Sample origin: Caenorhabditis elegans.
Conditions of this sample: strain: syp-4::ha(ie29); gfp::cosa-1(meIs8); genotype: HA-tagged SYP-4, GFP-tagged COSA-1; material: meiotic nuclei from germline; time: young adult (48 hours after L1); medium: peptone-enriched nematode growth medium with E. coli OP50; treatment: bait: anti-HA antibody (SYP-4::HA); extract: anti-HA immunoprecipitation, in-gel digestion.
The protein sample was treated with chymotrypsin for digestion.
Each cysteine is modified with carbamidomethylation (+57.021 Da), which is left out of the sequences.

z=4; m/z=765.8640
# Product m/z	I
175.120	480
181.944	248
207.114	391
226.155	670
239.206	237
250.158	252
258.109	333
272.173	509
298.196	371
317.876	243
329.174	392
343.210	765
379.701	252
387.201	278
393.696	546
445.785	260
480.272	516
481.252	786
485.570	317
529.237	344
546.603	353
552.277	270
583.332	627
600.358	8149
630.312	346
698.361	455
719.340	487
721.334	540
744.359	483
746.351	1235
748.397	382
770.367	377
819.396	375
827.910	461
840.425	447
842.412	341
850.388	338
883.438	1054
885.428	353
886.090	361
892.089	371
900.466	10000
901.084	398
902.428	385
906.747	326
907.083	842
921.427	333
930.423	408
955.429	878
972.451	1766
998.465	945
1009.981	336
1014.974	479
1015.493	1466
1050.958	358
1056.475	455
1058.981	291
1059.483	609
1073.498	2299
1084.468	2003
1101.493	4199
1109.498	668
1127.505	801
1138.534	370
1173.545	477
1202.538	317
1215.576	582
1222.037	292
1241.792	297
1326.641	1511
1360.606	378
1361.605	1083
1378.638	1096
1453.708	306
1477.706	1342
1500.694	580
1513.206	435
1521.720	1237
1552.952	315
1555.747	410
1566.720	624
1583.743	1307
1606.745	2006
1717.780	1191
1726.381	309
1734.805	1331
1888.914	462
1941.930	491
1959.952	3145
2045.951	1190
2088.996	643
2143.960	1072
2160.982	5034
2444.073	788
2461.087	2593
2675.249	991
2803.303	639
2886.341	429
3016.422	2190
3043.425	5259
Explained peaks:
175.120  y1
272.173  y2
343.210  y3
250.158  y4++
600.358  y5
900.466  y8
1015.493  y9
1378.638  y12
1477.706  y13
1606.745  y14
1734.805  y15
1959.952  y17
2088.996  y18
892.089  y23+++
2803.303  y24
387.201  b3
329.174  b5++
393.696  b6++
972.451  b8
1101.493  b9
1326.641  b11
485.570  b12+++
1583.743  b13
885.428  b15++
2045.951  b17
2160.982  b18
1109.498  b19++
1173.545  b20++
2461.087  b21
906.747  b23+++
930.423  b24+++
2886.341  b25
583.332  y5-NH3
698.361  y6-NH3
883.438  y8-NH3
998.465  y9-NH3
1127.505  y10-NH3
1361.605  y12-NH3
1717.780  y15-NH3
1941.930  y17-H2O
955.429  b8-NH3
1084.468  b9-NH3
719.340  b12-NH3++
1566.720  b13-NH3
1014.974  b17-NH3++
2143.960  b18-NH3
2444.073  b21-NH3
1222.037  b21-H2O++
1073.498  a9
1555.747  a13
226.155  internal PK
258.109  internal QE
529.237  internal ENRE
907.083  b23+++ M+1
Assignment: TRENREGEEPKQEVSFEDGQDTRAPR
Conf.: firm, 98%
Monoisotopic mass: 3059.4293 Da
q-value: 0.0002
Source protein: Hyaluronan/mRNA-binding protein domain-containing protein (vig-1, H2KYR1)
Species: Caenorhabditis elegans
Observed mass: 3059.427 Da
Residues whose order the peaks leave open: T1-R2, N4-R5, G7-E8, P10-K11, F16-E17